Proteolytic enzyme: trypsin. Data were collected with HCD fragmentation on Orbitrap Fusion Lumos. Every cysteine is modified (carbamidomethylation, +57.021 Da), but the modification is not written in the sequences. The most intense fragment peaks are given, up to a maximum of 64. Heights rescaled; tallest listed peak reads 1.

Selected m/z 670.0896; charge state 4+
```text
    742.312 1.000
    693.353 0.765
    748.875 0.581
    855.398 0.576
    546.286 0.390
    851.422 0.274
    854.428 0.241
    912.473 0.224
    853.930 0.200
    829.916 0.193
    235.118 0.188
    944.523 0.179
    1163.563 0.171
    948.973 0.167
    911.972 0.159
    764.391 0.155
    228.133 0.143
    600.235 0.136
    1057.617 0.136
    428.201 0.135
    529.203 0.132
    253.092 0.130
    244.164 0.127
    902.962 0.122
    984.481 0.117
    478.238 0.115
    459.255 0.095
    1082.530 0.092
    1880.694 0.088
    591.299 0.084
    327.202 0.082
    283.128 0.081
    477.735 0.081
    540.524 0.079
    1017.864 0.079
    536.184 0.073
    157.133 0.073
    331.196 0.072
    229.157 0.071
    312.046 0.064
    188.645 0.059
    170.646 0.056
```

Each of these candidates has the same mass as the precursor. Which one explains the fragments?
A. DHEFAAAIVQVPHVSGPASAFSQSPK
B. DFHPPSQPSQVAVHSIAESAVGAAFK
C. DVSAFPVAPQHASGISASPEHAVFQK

Result: A, DHEFAAAIVQVPHVSGPASAFSQSPK.

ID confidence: confident, 99%
Explained peaks: 228.133 (int. VQ), 235.118 (int. PH), 244.164 (y2), 253.092 (b2), 327.202 (int. VQV), 331.196 (y3), 428.201 (b8 2+), 459.255 (y4), 477.735 (b9 2+), 478.238 (int. PHVSG), 529.203 (b4), 546.286 (y5), 591.299 (b11 2+), 600.235 (b5), 693.353 (y6), 742.312 (b7), 748.875 (y15 2+), 764.391 (y7), 829.916 (b16 2+), 851.422 (y8), 853.930 (y17-NH3 2+), 854.428 (y17-NH3 2+ M+1), 855.398 (b8), 902.962 (y18-H2O 2+), 911.972 (y18 2+), 912.473 (y18 2+ M+1), 984.481 (b20-NH3 2+), 1082.530 (b10), 1163.563 (y12)